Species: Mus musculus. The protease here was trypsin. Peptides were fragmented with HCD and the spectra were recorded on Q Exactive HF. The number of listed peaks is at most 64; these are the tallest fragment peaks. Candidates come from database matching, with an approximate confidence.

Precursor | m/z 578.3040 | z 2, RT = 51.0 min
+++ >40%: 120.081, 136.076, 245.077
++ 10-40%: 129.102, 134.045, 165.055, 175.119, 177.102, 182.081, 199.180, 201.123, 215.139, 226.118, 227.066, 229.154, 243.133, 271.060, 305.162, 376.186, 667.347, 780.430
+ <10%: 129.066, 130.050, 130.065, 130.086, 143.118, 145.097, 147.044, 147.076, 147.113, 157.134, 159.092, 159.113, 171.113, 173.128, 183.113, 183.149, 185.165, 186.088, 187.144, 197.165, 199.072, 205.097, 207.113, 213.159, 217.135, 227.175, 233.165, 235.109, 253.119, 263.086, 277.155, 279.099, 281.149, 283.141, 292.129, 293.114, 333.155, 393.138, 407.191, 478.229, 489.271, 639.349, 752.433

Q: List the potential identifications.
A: KYDFLIIED
P(correct): 0.90

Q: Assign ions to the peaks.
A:
  120.081 F immonium
  134.045 y_1
  136.076 Y immonium
  245.077 y_2-18
  263.086 y_2
  376.186 internal DFL
  407.191 b_3
  489.271 internal DFLI
  639.349 a_5
  667.347 b_5
  752.433 a_6
  780.430 b_6